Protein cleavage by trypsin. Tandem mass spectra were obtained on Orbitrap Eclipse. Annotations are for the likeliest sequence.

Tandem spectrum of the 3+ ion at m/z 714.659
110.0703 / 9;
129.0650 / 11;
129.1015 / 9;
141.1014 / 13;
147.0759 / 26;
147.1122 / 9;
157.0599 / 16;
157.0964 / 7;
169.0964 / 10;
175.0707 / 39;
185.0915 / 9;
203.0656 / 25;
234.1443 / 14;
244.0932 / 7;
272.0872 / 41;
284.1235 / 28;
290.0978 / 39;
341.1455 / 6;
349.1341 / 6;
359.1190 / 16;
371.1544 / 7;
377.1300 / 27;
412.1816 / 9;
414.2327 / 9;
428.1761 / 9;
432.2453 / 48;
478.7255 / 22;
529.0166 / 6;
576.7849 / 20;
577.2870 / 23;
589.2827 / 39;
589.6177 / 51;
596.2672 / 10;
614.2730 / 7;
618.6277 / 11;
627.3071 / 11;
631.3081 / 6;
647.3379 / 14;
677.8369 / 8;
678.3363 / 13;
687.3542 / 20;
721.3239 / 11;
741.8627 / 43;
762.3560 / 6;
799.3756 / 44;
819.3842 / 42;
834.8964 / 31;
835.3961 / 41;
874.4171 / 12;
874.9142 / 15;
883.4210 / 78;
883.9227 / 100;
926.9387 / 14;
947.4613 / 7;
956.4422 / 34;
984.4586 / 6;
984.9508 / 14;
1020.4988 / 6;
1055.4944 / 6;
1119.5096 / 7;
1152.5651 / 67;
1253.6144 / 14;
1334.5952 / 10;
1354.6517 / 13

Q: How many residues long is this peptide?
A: Residues: 22.

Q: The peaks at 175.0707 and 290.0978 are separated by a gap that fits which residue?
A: The interval measures 115.0271 and matches aspartate (D), residue mass 115.0269.

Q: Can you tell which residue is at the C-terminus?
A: Lysine [K].

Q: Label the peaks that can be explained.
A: y1+ at 147.1122, y2+ at 234.1443, y4+ at 432.2453, y6+ at 647.3379, y7+ at 762.3560, y8+ at 819.3842, y9+ at 956.4422, y9++ at 478.7255, y11+ at 1152.5651, y11++ at 576.7849, y12+ at 1253.6144, y12++ at 627.3071, y13+ at 1354.6517, y13++ at 677.8369, y15++ at 741.8627, y16++ at 799.3756, y17++ at 834.8964, y18++ at 883.4210, y19++ at 926.9387, y20++ at 984.4586, b2+ at 175.0707, b3+ at 290.0978, b4+ at 377.1300, y1-H2O+ at 129.1015, y4-H2O+ at 414.2327, y18-H2O++ at 874.4171, y18-NH3++ at 874.9142, b2-H2O+ at 157.0599, b3-H2O+ at 272.0872, b4-H2O+ at 359.1190, a2+ at 147.0759, a4+ at 349.1341, int GA at 129.0650, int PA-CO at 141.1014, int SP-CO at 157.0964, int PA at 169.0964, int SP at 185.0915, int SD at 203.0656, int ADG at 244.0932, int PAD at 284.1235, int PADG at 341.1455, int DSPA at 371.1544, int PADGA at 412.1816, int DSQP at 428.1761, immonium H at 110.0703, y11++ 13C at 577.2870, y13++ 13C at 678.3363, y17++ 13C at 835.3961, y18++ 13C at 883.9227

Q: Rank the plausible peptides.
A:
1) SSDSPADGATTPVHGDSQPTSK 0.99

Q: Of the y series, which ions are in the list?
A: y1, y2, y4, y6, y7, y8, y9, y11, y12, y13, y15, y16, y17, y18, y19 and y20.

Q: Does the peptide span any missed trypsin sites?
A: Missed sites: 0.

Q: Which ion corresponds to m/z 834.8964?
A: The peak at m/z 834.8964 belongs to y17++, i.e. the last 17 residues (ADGATTPVHGDSQPTSK), charge 2+.

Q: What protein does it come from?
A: Acetyltransferase, GNAT family protein (TGME49_219250, S8FZH0), residues 111 to 132.